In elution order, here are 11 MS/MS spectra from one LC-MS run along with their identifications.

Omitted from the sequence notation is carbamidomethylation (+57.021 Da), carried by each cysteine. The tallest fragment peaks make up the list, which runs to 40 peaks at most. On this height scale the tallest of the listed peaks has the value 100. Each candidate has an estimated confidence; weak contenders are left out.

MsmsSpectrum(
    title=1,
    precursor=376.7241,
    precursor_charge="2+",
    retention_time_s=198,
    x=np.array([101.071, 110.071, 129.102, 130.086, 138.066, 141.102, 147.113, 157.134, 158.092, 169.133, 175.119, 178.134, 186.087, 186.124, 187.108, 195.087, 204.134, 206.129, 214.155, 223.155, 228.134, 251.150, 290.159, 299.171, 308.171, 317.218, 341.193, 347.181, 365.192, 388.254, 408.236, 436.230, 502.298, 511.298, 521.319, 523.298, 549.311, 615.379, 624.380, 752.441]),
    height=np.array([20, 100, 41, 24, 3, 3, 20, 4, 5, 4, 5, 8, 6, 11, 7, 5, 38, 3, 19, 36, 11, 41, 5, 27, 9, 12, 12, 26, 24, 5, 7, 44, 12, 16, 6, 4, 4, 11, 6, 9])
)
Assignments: 147.113 y1, 204.134 y2, 317.218 y3, 388.254 y4, 502.298 y5, 615.379 y6, 251.150 b2, 365.192 b3, 436.230 b4, 549.311 b5, 129.102 y1-H2O, 130.086 y1-NH3, 186.124 y2-H2O, 187.108 y2-NH3, 347.181 b3-H2O, 223.155 a2, 408.236 a4, 521.319 a5, 752.441 precursor, 158.092 int(NA-CO), 186.087 int(NA), 228.134 int(LN), 299.171 int(LNA), 110.071 imm(H)
Likeliest peptide: HLNALGK - 0.99
Modifications: none
Calculated mass: 751.4341 Da

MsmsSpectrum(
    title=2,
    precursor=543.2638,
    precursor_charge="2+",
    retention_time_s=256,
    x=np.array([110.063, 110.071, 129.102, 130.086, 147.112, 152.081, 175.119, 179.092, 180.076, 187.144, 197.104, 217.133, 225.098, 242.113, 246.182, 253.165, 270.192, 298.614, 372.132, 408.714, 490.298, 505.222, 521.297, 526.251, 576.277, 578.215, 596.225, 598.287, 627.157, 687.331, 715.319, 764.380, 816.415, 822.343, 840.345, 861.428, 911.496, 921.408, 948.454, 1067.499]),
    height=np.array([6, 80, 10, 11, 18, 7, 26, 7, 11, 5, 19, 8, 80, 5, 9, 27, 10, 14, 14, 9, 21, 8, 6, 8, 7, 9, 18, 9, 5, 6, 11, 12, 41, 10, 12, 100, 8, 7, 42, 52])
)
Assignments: 147.112 y1, 246.182 y2, 490.298 y4, 764.380 y6, 861.428 y7, 948.454 y8, 225.098 b2, 596.225 b5, 298.614 b5++, 840.345 b7, 129.102 y1-H2O, 130.086 y1-NH3, 578.215 b5-H2O, 822.343 b7-H2O, 921.408 b8-H2O, 197.104 a2, 372.132 int(PNC), 715.319 int(PNCPFV), 110.071 imm(H)
Likeliest peptide: HSPNCPFVK - 0.99
Modifications: only the fixed ones
Calculated mass: 1084.5124 Da

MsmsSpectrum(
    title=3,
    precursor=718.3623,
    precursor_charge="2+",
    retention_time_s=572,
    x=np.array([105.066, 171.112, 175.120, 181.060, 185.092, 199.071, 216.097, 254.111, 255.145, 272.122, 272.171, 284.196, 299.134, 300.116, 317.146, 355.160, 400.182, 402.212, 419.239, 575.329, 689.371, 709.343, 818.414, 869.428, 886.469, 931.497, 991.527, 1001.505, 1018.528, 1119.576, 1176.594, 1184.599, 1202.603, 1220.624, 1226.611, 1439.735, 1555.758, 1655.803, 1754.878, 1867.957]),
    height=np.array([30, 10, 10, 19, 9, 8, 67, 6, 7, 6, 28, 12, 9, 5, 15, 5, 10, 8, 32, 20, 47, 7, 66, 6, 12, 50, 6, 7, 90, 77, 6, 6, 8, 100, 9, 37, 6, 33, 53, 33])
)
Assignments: 175.120 y1, 272.171 y2, 419.239 y3, 575.329 y5, 689.371 y6, 818.414 y7, 931.497 y8, 1018.528 y9, 1119.576 y10, 1220.624 y11, 216.097 b2, 317.146 b3, 255.145 y2-NH3, 402.212 y3-NH3, 1001.505 y9-NH3, 1202.603 y11-H2O, 199.071 b2-NH3, 299.134 b3-H2O, 300.116 b3-NH3, 400.182 b4-H2O
Likeliest peptide: SQTTSLENGVFPR - 0.99
Modifications: none
Calculated mass: 1434.7103 Da

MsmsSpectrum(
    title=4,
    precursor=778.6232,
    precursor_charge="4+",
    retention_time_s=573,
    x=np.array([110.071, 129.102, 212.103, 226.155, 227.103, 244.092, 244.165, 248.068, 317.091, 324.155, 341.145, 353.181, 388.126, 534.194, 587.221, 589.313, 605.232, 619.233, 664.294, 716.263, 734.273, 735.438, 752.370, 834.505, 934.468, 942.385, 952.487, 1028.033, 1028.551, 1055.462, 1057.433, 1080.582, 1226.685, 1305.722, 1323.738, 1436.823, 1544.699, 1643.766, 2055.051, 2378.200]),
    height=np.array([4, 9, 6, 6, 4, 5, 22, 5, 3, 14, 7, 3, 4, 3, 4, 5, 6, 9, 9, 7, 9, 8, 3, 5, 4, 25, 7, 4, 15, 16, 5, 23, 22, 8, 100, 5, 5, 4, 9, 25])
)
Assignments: 244.165 y2, 735.438 y6, 834.505 y7, 1226.685 y11, 1323.738 y12, 1436.823 y13, 2055.051 y18, 1028.033 y18++, 2378.200 y21, 248.068 b2, 534.194 b5, 605.232 b6, 734.273 b7, 129.102 y1-H2O, 226.155 y2-H2O, 1305.722 y12-H2O, 317.091 b3-H2O, 388.126 b4-H2O, 587.221 b6-H2O, 716.263 b7-H2O, 212.103 int(PN), 227.103 int(EP), 244.092 int(NE), 324.155 int(EPP), 341.145 int(EPN), 353.181 int(PPAS), 619.233 int(PNEYD), 664.294 int(PPEPNE), 110.071 imm(H)
Likeliest peptide: SCSAQAEPPEPNEYDIPPASHVYSLKPK - 0.90
Modifications: only the fixed ones
Calculated mass: 3110.4655 Da

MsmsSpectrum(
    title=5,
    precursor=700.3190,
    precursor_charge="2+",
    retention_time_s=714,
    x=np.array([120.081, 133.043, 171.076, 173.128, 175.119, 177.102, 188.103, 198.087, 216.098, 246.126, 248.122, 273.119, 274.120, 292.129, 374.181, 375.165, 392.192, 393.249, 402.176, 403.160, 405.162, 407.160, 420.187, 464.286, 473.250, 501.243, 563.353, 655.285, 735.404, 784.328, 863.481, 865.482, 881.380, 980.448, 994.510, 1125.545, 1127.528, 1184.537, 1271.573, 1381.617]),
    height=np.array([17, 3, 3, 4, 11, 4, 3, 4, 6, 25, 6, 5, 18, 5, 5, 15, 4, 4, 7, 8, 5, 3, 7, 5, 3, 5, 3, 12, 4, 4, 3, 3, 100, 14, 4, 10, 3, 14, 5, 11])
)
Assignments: 175.119 y1, 655.285 y5, 784.328 y6, 881.380 y7, 980.448 y8, 1184.537 y10, 1271.573 y11, 216.098 b2, 273.119 b3, 420.187 b4, 198.087 b2-H2O, 402.176 b4-H2O, 403.160 b4-NH3, 501.243 b5-H2O, 188.103 a2, 392.192 a4, 274.120 int(SGF-H2O), 292.129 int(SGF), 120.081 imm(F)
Likeliest peptide: QSGFVPESMFDR - 0.99
Modifications: none
Calculated mass: 1398.6238 Da

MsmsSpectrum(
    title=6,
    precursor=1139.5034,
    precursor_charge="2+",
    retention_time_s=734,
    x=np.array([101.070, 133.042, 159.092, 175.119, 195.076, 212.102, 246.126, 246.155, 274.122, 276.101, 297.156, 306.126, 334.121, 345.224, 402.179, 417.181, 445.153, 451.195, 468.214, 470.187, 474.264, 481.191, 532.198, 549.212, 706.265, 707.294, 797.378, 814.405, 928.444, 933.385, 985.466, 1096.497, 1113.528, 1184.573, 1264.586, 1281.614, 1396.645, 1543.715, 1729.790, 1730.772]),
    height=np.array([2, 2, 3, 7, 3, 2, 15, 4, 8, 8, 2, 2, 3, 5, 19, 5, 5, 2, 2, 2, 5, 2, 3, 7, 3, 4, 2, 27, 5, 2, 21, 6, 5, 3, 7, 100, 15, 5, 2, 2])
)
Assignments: 175.119 y1, 246.155 y2, 345.224 y3, 474.264 y4, 814.405 y7, 928.444 y8, 985.466 y9, 1113.528 y10, 1184.573 y11, 1281.614 y12, 1396.645 y13, 1543.715 y14, 1729.790 y15, 274.122 b2, 402.179 b3, 549.212 b4, 797.378 y7-NH3, 1096.497 y10-NH3, 1264.586 y12-NH3, 933.385 b7-CH4SO, 133.042 a1, 246.126 a2, 212.102 int(NP), 276.101 int(QM[+15.9949]), 297.156 int(PAQ), 306.126 int(M[+15.9949]W-CO), 334.121 int(M[+15.9949]W), 470.187 int(PNEE), 481.191 int(M[+15.9949]WF), 101.070 imm(Q), 159.092 imm(W)
Likeliest peptide: CIQM[+15.9949]WFDPAQGNPNEEVAR - 0.99
Modifications: oxidation on M4
Calculated mass: 2276.9943 Da

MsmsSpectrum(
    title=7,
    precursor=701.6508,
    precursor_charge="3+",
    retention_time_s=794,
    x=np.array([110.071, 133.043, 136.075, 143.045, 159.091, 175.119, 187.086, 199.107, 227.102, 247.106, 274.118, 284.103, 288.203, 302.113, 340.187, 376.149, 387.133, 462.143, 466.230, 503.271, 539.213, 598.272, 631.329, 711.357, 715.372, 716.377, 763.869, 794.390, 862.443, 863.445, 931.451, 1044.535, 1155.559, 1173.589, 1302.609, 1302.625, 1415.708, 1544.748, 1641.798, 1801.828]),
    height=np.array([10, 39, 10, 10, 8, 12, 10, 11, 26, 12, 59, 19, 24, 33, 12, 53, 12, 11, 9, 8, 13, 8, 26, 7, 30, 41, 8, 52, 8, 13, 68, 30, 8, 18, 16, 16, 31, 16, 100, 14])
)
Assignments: 175.119 y1, 503.271 y4, 631.329 y5, 794.390 y6, 931.451 y7, 466.230 y7++, 1044.535 y8, 1302.625 y10, 1415.708 y11, 1544.748 y12, 1641.798 y13, 1801.828 y14, 302.113 b2, 462.143 b3, 1155.559 y9-H2O, 763.869 y12-H2O++, 284.103 b2-H2O, 274.118 a2, 199.107 int(PE-CO), 227.102 int(PE), 340.187 int(PEL), 387.133 int(CPE), 598.272 int(PELEE), 711.357 int(PELEEL), 110.071 imm(H), 133.043 imm(C(cam)), 136.075 imm(Y), 159.091 imm(W)
Likeliest peptide: DWCPELEELHYQAAWR - 0.99
Modifications: only the fixed ones
Calculated mass: 2101.9316 Da

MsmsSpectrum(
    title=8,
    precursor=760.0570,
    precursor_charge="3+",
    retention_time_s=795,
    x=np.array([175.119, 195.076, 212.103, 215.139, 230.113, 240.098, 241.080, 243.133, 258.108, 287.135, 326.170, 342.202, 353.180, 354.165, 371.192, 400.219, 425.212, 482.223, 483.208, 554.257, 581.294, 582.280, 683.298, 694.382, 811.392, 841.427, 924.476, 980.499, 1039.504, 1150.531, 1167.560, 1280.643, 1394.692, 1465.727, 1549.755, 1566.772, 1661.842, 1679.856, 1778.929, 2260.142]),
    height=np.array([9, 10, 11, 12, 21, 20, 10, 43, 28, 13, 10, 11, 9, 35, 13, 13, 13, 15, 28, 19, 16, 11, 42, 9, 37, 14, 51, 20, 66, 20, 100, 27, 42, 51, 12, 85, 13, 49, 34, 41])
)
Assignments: 175.119 y1, 425.212 y3, 554.257 y4, 683.298 y5, 811.392 y6, 924.476 y7, 1039.504 y8, 1167.560 y9, 1280.643 y10, 1394.692 y11, 1465.727 y12, 1566.772 y13, 1679.856 y14, 1778.929 y15, 258.108 b2, 371.192 b3, 1150.531 y9-NH3, 1549.755 y13-NH3, 1661.842 y14-H2O, 240.098 b2-H2O, 241.080 b2-NH3, 353.180 b3-H2O, 354.165 b3-NH3, 482.223 b4-H2O, 483.208 b4-NH3, 581.294 b5-H2O, 582.280 b5-NH3, 694.382 b6-H2O, 980.499 b9-H2O, 230.113 a2, 215.139 int(LT), 243.133 int(EL), 287.135 int(TAN), 342.202 int(LEV), 400.219 int(LTAN)
Likeliest peptide: QELEVLTANIQDLKEEYSR - 0.99
Modifications: none
Calculated mass: 2277.1489 Da

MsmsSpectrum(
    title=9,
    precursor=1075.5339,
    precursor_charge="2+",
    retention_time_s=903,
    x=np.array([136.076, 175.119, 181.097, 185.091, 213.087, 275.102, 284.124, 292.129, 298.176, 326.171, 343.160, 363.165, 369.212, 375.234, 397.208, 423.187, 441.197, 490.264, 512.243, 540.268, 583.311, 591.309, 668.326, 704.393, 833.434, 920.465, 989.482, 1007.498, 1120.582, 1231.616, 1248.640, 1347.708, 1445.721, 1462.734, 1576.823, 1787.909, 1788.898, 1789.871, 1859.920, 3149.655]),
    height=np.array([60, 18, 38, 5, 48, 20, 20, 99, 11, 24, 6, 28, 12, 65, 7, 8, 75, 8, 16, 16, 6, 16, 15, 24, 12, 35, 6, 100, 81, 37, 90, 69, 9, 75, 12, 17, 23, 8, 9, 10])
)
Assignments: 175.119 y1, 375.234 y3, 490.264 y4, 591.309 y5, 704.393 y6, 833.434 y7, 920.465 y8, 1007.498 y9, 1120.582 y10, 1248.640 y11, 1347.708 y12, 1462.734 y13, 1787.909 y16, 292.129 b2, 363.165 b3, 989.482 y9-H2O, 1231.616 y11-NH3, 1445.721 y13-NH3, 275.102 b2-NH3, 185.091 int(PD-CO), 213.087 int(PD), 284.124 int(APD), 326.171 int(PDI), 343.160 int(DVQ), 397.208 int(APDI), 441.197 int(PDID), 540.268 int(PDIDV), 668.326 int(PDIDVQ), 136.076 imm(Y), 1788.898 y16 13C
Likeliest peptide: YQAPDIDVQLSSELTDSLR - 0.99
Modifications: none
Calculated mass: 2149.0539 Da

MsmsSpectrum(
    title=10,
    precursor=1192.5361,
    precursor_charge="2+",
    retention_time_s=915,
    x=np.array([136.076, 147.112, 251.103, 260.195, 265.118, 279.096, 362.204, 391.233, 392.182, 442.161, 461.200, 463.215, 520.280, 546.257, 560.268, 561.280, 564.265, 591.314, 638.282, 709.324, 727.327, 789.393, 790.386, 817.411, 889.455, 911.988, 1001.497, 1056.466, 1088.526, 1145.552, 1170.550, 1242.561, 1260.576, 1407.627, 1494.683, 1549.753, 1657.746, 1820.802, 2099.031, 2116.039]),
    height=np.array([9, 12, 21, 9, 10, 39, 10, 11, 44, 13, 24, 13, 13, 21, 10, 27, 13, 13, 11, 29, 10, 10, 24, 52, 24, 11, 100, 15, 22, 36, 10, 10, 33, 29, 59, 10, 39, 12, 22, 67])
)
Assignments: 147.112 y1, 260.195 y2, 391.233 y3, 520.280 y4, 591.314 y5, 817.411 y7, 1001.497 y9, 1088.526 y10, 1145.552 y11, 1260.576 y12, 1407.627 y13, 1494.683 y14, 1657.746 y15, 1820.802 y16, 279.096 b2, 392.182 b3, 463.215 b4, 564.265 b5, 727.327 b6, 1242.561 y12-H2O, 546.257 b5-H2O, 709.324 b6-H2O, 251.103 a2, 265.118 int(TY), 136.076 imm(Y)
Likeliest peptide: DYLATYYSFDGSPSPEAEMLK - 0.99
Modifications: none
Calculated mass: 2383.0566 Da

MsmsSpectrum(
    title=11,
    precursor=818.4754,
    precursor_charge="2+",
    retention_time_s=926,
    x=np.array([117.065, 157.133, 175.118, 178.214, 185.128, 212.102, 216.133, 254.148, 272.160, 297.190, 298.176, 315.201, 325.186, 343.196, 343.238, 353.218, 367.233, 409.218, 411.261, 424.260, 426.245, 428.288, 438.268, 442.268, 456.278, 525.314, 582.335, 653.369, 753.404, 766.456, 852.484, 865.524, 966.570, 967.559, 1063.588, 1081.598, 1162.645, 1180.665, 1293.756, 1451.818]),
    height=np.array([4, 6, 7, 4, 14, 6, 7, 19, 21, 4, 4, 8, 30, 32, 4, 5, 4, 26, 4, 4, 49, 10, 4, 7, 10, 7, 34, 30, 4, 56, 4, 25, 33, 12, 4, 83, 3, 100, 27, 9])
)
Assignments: 175.118 y1, 426.245 y4, 525.314 y5, 582.335 y6, 653.369 y7, 766.456 y8, 865.524 y9, 966.570 y10, 1081.598 y11, 1180.665 y12, 1293.756 y13, 1451.818 y15, 185.128 b2, 272.160 b3, 343.196 b4, 456.278 b5, 409.218 y4-NH3, 1063.588 y11-H2O, 1162.645 y12-H2O, 254.148 b3-H2O, 325.186 b4-H2O, 438.268 b5-H2O, 852.484 b9-H2O, 157.133 a2, 315.201 a4, 428.288 a5
Likeliest peptide: LASAIVDTVLAGVPGPR - 0.99
Modifications: none
Calculated mass: 1634.9356 Da

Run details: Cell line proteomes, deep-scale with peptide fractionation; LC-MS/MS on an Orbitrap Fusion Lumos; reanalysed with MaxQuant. enzyme=trypsin. Acquired on Orbitrap Fusion Lumos.